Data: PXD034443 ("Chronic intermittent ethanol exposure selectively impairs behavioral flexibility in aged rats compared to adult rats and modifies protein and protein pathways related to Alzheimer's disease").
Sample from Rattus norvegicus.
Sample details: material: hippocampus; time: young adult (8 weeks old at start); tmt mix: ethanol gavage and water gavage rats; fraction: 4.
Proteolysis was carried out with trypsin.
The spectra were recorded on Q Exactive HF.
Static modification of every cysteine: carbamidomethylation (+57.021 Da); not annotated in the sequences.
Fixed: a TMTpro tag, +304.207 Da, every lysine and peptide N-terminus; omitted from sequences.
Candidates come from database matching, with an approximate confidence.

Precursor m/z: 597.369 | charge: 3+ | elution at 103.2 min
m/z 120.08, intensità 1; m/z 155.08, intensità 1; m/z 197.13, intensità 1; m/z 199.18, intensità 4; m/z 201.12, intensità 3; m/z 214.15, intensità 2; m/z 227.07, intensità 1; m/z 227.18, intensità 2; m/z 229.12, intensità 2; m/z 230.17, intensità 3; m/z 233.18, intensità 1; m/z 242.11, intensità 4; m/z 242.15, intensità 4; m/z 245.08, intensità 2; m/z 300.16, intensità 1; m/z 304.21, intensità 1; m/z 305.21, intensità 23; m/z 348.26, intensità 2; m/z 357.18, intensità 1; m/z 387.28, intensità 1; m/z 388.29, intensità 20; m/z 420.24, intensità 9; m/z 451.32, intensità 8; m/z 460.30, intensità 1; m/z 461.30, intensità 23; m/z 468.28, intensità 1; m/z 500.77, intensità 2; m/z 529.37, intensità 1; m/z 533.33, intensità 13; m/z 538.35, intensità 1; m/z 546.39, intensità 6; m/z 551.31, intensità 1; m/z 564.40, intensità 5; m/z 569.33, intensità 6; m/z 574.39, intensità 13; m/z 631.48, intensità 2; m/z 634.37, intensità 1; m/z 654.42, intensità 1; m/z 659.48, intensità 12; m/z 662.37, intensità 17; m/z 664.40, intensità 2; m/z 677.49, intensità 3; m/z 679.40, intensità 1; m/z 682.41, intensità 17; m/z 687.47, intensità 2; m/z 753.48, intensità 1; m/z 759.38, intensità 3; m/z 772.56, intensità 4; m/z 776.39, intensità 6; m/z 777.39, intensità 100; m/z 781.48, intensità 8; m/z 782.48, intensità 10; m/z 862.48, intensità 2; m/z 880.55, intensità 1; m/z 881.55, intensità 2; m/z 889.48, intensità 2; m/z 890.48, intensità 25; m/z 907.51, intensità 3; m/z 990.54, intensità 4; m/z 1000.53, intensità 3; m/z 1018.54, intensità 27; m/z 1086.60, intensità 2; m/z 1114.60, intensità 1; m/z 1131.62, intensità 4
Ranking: unknown
Observed mass: 1789.085 Da